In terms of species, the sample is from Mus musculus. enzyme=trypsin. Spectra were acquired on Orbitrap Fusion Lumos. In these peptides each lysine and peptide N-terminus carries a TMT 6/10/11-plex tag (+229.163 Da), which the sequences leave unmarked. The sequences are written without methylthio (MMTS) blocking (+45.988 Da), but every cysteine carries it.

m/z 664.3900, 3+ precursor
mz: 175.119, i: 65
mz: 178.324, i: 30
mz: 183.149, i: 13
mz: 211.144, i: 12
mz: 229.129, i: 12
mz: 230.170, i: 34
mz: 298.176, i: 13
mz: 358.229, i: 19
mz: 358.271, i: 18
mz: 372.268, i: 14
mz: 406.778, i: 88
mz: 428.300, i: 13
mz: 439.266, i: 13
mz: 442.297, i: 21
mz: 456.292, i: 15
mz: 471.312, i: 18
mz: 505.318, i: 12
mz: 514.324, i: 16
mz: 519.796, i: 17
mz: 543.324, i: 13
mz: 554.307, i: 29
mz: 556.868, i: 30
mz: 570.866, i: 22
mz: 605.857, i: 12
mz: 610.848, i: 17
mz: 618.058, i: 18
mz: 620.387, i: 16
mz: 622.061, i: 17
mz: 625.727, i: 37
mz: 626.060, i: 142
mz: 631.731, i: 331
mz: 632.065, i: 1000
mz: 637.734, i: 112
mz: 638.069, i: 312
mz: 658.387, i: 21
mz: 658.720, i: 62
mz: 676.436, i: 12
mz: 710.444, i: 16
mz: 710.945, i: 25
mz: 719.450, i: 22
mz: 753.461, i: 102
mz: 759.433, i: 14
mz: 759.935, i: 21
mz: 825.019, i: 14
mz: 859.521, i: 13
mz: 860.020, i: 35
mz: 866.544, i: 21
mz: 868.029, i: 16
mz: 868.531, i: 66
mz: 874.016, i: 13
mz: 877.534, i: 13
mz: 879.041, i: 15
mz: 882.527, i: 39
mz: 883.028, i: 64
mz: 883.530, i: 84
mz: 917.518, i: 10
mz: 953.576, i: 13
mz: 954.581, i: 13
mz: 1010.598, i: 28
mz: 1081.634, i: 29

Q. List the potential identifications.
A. RKS[Phospho]AGSIPLSPLAR
Match confidence: 0.99
Other contenders: none

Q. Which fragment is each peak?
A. y1 at 175.12, y2-NH3 at 229.13, tag ion at 230.17, int(SIP) at 298.18, b2 2+ at 372.27, b3-H3PO4 2+ at 406.78, y4-NH3 at 439.27, b4-H3PO4 2+ at 442.30, y4 at 456.29, b6-H3PO4 2+ at 514.32, b5 2+ at 519.80, y5 at 543.32, b6-H2O 2+ at 554.31, b7-H3PO4 2+ at 570.87, b7-H2O 2+ at 610.85, parent-H3PO4 3+ at 631.73, parent-H2O 3+ at 658.39, parent-NH3 3+ at 658.72, b10-H3PO4 2+ at 719.45, y7 at 753.46, b10-H2O 2+ at 759.43, b10-H2O 2+ iso1 at 759.94, y8 at 866.54, a3 at 882.53, y9 at 953.58, y9 iso1 at 954.58, y10 at 1010.60, y11 at 1081.63

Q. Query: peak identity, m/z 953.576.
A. Peak m/z 953.576 -> y9: the last 9 residues (SIPLSPLAR), charge 1+.

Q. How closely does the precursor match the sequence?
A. Error in ppm: -0.6 (calculated m/z 664.3904).

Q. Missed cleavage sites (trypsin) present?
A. The sequence shows 2: after R1 and K2.